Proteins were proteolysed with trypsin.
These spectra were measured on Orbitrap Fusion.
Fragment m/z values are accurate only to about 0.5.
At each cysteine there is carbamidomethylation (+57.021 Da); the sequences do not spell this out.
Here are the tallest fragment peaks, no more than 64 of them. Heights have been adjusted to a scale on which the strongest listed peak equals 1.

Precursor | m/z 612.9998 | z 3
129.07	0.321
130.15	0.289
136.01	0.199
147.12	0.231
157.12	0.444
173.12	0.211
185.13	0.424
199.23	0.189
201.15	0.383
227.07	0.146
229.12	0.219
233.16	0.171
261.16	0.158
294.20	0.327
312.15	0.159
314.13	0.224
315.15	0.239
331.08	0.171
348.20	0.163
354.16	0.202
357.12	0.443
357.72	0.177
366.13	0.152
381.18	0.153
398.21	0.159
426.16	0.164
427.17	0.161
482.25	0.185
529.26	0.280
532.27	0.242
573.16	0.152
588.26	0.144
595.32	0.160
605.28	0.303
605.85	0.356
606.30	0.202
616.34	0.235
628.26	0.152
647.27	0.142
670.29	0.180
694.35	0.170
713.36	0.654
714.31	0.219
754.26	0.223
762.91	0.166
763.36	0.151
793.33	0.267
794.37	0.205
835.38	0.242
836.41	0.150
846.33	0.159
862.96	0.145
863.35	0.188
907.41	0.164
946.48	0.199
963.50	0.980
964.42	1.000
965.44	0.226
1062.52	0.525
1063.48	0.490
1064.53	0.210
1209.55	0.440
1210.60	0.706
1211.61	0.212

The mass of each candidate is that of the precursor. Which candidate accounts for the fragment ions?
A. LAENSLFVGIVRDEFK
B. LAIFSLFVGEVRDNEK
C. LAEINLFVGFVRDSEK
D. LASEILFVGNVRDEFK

A, peptide LAENSLFVGIVRDEFK. Matching the b and y ions to the spectrum gives 15 for A, 7 for B, 6 for C and 13 for D.

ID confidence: almost certain, 99%
Explained peaks: [(129.07, "y1-H2O"), (147.12, "y1"), (157.12, "a2"), (185.13, "b2"), (294.20, "y2"), (314.13, "b3"), (482.25, "y8++"), (532.27, "y9++"), (605.28, "y10++"), (628.26, "b6"), (694.35, "y5"), (762.91, "y13++"), (763.36, "b14-H2O++"), (793.33, "y6"), (946.48, "y8-NH3"), (963.50, "y8"), (1062.52, "y9"), (1209.55, "y10")]